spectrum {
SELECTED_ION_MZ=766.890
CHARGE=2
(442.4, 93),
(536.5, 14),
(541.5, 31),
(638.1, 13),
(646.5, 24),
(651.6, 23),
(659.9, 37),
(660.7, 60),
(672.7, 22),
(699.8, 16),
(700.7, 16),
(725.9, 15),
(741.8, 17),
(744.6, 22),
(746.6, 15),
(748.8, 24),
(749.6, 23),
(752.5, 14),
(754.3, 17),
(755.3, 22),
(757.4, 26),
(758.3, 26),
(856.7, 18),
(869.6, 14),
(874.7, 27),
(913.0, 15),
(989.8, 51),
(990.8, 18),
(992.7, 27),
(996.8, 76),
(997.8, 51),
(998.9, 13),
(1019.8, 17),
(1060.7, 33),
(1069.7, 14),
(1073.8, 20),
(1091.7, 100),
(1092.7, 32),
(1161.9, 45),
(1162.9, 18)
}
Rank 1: EEITADDIAEIVSK
Conf.: fairly confident, 90%
Monoisotopic mass: 1531.7617 Da; Explained intensity: 24%; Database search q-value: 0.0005; Residues whose order the peaks leave open: D7-I8, A9-K14
Fragment matches: 989.8 y9, 1161.9 y11, 1060.7 y10, 874.7 y8, 758.3 parent-H2O²⁺, 646.5 y6, 1162.9 y11 isotope, 990.8 y9 isotope, 869.6 b8-H2O, 1069.7 b10-H2O, 638.1 y12²⁺

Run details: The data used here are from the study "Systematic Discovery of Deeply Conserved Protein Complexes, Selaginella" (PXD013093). Biological source: Selaginella moellendorffii. Protein cleavage by trypsin. Instrument: Orbitrap Fusion Lumos. Low-resolution MS/MS; allow 0.5 m/z on fragment masses.